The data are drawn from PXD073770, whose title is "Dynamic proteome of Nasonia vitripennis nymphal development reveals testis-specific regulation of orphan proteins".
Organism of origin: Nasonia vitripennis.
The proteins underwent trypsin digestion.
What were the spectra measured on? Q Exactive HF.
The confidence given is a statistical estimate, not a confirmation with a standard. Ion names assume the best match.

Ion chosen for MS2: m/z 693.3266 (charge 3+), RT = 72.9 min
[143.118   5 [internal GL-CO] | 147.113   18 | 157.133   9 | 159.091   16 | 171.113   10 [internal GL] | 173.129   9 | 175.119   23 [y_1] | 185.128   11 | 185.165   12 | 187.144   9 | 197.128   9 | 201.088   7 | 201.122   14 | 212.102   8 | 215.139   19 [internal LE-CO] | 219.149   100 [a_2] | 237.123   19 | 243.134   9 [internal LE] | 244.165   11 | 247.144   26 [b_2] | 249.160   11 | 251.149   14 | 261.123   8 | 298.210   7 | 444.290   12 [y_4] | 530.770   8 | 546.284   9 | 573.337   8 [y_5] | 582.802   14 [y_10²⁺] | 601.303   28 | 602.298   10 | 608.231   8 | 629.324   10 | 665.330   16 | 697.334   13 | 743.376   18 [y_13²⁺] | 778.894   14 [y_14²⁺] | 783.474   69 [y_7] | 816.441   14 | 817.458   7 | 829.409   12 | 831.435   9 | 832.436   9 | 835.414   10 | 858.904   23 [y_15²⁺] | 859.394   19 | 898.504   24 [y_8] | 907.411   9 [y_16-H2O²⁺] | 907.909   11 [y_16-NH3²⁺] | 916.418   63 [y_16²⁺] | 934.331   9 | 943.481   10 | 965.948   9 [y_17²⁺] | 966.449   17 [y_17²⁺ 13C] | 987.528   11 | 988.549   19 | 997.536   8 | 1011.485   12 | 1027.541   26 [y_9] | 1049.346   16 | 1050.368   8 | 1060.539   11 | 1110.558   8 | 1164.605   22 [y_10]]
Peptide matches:
#1 FVDC[Carbamidomethyl]ASSFHEDPLEGLVR (99%)
PTMs: carbamidomethylation on C4
Chemical formula: C91H136N24O30S
Theoretical neutral mass: 2076.9575 Da
Precursor error: +0.2 ppm
Matched intensity: 52%